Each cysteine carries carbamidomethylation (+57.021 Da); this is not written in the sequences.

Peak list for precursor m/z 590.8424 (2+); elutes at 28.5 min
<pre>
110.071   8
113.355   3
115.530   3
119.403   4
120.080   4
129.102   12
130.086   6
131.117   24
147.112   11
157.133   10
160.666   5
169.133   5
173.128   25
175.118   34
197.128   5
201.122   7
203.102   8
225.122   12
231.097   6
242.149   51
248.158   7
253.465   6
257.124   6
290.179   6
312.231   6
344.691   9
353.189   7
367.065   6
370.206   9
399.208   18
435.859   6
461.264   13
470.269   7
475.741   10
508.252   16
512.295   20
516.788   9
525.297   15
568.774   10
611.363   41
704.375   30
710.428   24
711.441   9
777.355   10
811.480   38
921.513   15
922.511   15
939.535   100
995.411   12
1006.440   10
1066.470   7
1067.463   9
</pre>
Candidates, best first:
* LQQTVVLSHR	firm
Monoisotopic mass: 1179.6724 Da
Explained intensity: 61%
Cleavages seen: 7 of 9
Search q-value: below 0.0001
From protein: Retinitis pigmentosa 1-like 1 protein (RP1L1, Q8IWN7)
Species: Homo sapiens
Observed mass: 1179.670 Da
Stretches of unproven order: L1-Q2, S8-H9
Fragment annotation: 110.071 = H immonium; 173.128 = internal TV-CO; 175.118 = y1; 201.122 = internal TV; 225.122 = b2-NH3; 242.149 = b2; 257.124 = internal QQ; 370.206 = b3; 399.208 = y3; 461.264 = y8-H2O^2+; 470.269 = y8^2+; 512.295 = y4; 525.297 = y9-H2O^2+; 611.363 = y5; 710.428 = y6; 811.480 = y7; 921.513 = y8-H2O; 922.511 = y8-NH3; 939.535 = y8

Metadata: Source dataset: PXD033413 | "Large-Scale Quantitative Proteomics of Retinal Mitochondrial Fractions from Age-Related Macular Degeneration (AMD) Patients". The sample was sourced from Homo sapiens. The sample: material: retinal pigment epithelium, organelle-enriched fraction; clinical group: early AMD (Minnesota Grading System stage 2). The proteins had been digested by trypsin. Mass spectrometer used: Orbitrap Fusion Lumos.